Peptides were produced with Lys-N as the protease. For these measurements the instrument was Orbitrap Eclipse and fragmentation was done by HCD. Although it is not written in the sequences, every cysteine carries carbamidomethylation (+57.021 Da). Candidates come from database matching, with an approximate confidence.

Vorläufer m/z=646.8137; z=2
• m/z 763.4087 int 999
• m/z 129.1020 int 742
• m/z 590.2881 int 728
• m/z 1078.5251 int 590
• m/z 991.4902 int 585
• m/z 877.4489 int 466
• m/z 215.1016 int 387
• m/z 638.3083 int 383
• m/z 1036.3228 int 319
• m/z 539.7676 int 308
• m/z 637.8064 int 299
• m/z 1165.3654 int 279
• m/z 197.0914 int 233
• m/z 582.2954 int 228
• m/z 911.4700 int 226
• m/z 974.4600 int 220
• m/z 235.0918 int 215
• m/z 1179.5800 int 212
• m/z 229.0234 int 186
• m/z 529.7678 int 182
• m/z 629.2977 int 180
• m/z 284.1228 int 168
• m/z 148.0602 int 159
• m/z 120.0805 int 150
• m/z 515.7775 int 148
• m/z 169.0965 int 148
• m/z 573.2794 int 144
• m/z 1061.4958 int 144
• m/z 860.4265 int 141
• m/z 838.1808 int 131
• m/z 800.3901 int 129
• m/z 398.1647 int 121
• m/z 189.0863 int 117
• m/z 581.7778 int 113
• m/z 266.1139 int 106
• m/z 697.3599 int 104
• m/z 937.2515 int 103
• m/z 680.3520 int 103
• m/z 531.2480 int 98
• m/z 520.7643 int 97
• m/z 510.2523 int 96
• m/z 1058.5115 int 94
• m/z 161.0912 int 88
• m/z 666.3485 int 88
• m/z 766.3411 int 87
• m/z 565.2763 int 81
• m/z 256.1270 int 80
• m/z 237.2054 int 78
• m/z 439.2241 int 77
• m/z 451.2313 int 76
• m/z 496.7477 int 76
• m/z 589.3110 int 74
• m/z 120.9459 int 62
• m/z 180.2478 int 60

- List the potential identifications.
  1. (+42.01)-ATSNNPRKFSE: 99%

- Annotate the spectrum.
  immonium F at 120.0805, y1 at 148.0602, internal TS-CO at 161.0912, internal TS at 189.0863, b2-H2O at 197.0914, b2 at 215.1016, y2 at 235.0918, b3-H2O at 284.1228, b4-H2O at 398.1647, y7^2 at 439.2241, y4 at 510.2523, b9-H2O^2 at 520.7643, b9^2 at 529.7678, y9-NH3^2 at 531.2480, y9^2 at 539.7676, b10^2 at 573.2794, y10-NH3^2 at 581.7778, y10^2 at 590.2881, parent-H2O^2 at 637.8064, parent-NH3^2 at 638.3083, y5 at 666.3485, y6 at 763.4087, b7-NH3 at 766.3411, y7-NH3 at 860.4265, y7 at 877.4489, b8 at 911.4700, y8-NH3 at 974.4600, y8 at 991.4902, y9-NH3 at 1061.4958, y9 at 1078.5251, y10 at 1179.5800

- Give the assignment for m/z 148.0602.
  m/z 148.0602 = y1; the last residue (E), charge 1+.

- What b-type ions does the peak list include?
  b2, b8, b9 and b10.

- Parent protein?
  CREB-regulated transcription coactivator 1 (CRTC1, Q6UUV9), residues 2 to 12.

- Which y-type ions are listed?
  y1, y2, y4, y5, y6, y7, y8, y9 and y10.